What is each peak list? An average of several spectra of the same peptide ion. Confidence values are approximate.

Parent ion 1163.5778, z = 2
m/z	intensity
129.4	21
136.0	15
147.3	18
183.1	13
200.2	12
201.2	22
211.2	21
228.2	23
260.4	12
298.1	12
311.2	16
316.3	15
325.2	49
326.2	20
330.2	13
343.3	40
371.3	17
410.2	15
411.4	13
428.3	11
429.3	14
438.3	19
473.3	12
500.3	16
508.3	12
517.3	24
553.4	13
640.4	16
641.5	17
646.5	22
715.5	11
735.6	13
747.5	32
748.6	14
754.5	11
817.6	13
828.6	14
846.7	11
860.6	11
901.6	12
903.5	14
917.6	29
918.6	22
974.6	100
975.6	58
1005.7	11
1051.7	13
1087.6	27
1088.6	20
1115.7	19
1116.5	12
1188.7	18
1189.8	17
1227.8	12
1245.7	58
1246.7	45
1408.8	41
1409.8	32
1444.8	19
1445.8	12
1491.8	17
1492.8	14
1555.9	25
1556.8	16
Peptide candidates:
1) EVNLDSLM(ox)YGTIGGLTEQELK (prob. 0.99)
Modified residues: oxidation on M8
Chemical formula: C100H164N24O37S
Calculated mass: 2325.1410 Da
Backbone bonds with an ion: 14 of 20
Explained peaks:
| m/z | ion |
|---|---|
| 974.6 | y9 |
| 975.6 | y9 13C |
| 1245.7 | y12 |
| 325.2 | b3-H2O |
| 1246.7 | y12 13C |
| 1408.8 | y13 |
| 343.3 | b3 |
| 747.5 | y6 |
| 917.6 | y8 |
| 1087.6 | y10 |
| 1555.9 | y14 |
| 517.3 | y4 |
| 646.5 | y5 |
| 201.2 | a2 |
| 211.2 | b2-H2O |
| 1088.6 | y10 13C |
| 438.3 | b4-H2O |
| 1188.7 | y11 |
| 147.3 | y1 |
| 371.3 | y3-H2O |
| 641.5 | b6-NH3 |
| 1189.8 | y11 13C |
| 500.3 | y4-NH3 |
| 640.4 | b6-H2O |
| 1556.8 | y14 13C |
| 136.0 | Y immonium |
| 748.6 | y6 13C |
| 553.4 | b5-H2O |
| 1227.8 | y12-H2O |
| 260.4 | y2 |
| 901.6 | b8-NH3 |
| 428.3 | a4 |
| 860.6 | y7 |
| 754.5 | b7-NH3 |

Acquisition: The biological material was derived from Zea mays. The fragments were produced by HCD. Fragment masses are of low resolution, good to about 0.5 m/z.